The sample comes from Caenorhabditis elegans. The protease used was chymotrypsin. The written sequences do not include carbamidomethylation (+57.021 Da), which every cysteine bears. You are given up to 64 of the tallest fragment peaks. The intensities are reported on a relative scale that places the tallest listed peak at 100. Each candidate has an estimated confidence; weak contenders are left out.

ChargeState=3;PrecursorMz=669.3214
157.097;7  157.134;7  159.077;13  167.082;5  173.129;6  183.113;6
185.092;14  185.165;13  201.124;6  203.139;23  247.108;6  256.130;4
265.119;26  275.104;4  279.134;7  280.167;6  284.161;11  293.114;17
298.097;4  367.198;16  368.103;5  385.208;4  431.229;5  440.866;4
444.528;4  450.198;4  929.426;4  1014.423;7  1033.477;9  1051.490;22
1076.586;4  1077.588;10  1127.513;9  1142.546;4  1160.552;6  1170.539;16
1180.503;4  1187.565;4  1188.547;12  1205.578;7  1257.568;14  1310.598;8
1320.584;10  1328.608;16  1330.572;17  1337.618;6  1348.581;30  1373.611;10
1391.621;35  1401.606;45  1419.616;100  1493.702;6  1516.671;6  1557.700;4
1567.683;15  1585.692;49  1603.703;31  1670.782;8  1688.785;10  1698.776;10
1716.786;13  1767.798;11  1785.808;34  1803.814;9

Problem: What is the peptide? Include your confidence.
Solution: EYIKDRMDHCAPSLSAL (near certain, 99%)

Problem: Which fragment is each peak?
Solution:
  203.139 y2
  293.114 b2
  1051.490 b8
  1188.547 b9
  1348.581 b10
  1419.616 b11
  1516.671 b12
  1603.703 b13
  1716.786 b14
  1803.814 b15
  275.104 b2-H2O
  1033.477 b8-H2O
  1170.539 b9-H2O
  1330.572 b10-H2O
  1401.606 b11-H2O
  1585.692 b13-H2O
  1698.776 b14-H2O
  1785.808 b15-H2O
  929.426 b16-NH3++
  265.119 a2
  1160.552 a9
  1320.584 a10
  1391.621 a11
  1688.785 a14
  157.097 PS-CO internal
  159.077 SA internal
  167.082 PS-H2O internal
  173.129 SL-CO internal
  183.113 SL-H2O internal
  185.092 PS internal
  201.124 SL internal
  256.130 APS internal
  298.097 HC internal
  385.208 PSLS internal

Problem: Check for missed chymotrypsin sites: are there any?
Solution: Total missed: 2 (after Y2 and L14).